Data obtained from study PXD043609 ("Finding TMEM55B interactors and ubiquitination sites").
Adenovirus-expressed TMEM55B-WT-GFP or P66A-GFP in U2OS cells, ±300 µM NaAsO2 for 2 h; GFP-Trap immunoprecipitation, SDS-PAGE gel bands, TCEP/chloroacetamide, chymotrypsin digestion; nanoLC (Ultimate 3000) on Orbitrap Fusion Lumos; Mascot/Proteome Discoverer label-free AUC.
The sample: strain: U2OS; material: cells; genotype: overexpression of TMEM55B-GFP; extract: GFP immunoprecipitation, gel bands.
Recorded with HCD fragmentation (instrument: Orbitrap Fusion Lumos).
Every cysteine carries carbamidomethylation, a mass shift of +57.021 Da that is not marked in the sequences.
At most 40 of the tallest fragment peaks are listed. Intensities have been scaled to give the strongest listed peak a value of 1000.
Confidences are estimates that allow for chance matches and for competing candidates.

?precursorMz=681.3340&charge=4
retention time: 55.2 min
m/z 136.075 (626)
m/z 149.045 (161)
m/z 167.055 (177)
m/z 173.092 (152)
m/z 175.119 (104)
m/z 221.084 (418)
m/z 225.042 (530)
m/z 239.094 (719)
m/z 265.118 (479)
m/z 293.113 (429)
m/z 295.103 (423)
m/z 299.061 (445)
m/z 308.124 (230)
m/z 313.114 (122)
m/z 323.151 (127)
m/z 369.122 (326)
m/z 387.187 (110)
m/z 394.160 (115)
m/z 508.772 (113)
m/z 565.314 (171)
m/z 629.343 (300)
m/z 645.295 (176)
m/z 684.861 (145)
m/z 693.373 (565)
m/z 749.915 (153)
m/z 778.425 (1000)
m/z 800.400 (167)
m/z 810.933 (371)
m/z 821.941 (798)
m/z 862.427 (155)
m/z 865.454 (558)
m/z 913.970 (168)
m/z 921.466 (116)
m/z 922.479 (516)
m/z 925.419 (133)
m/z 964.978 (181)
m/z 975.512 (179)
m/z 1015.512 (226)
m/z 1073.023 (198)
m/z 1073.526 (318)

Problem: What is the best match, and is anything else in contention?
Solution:
1. YETALDGENSSGLQQLAYHTVNRR (confidence 99%)

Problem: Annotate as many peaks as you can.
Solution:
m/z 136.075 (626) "Y immonium"
m/z 149.045 (161) "unassigned"
m/z 167.055 (177) "unassigned"
m/z 173.092 (152) "int. TA"
m/z 175.119 (104) "y1"
m/z 221.084 (418) "unassigned"
m/z 225.042 (530) "unassigned"
m/z 239.094 (719) "unassigned"
m/z 265.118 (479) "a2"
m/z 293.113 (429) "b2"
m/z 295.103 (423) "unassigned"
m/z 299.061 (445) "unassigned"
m/z 308.124 (230) "unassigned"
m/z 313.114 (122) "unassigned"
m/z 323.151 (127) "unassigned"
m/z 369.122 (326) "unassigned"
m/z 387.187 (110) "unassigned"
m/z 394.160 (115) "b3"
m/z 508.772 (113) "y8^2"
m/z 565.314 (171) "y9^2"
m/z 629.343 (300) "y10^2"
m/z 645.295 (176) "unassigned"
m/z 684.861 (145) "y11-17^2"
m/z 693.373 (565) "y11^2"
m/z 749.915 (153) "y12^2"
m/z 778.425 (1000) "y13^2"
m/z 800.400 (167) "unassigned"
m/z 810.933 (371) "unassigned"
m/z 821.941 (798) "y14^2"
m/z 862.427 (155) "unassigned"
m/z 865.454 (558) "y15^2"
m/z 913.970 (168) "y16-17^2"
m/z 921.466 (116) "unassigned"
m/z 922.479 (516) "y16^2"
m/z 925.419 (133) "unassigned"
m/z 964.978 (181) "unassigned"
m/z 975.512 (179) "unassigned"
m/z 1015.512 (226) "y18^2"
m/z 1073.023 (198) "y19^2"
m/z 1073.526 (318) "y19^2 isotope"

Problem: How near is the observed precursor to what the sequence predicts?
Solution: The calculated value is m/z 681.3349, and the resulting error is -1.4 ppm.

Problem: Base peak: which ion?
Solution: Ion: y13^2. m/z: 778.425. Corresponds to the last 13 residues (GLQQLAYHTVNRR), charge 2+.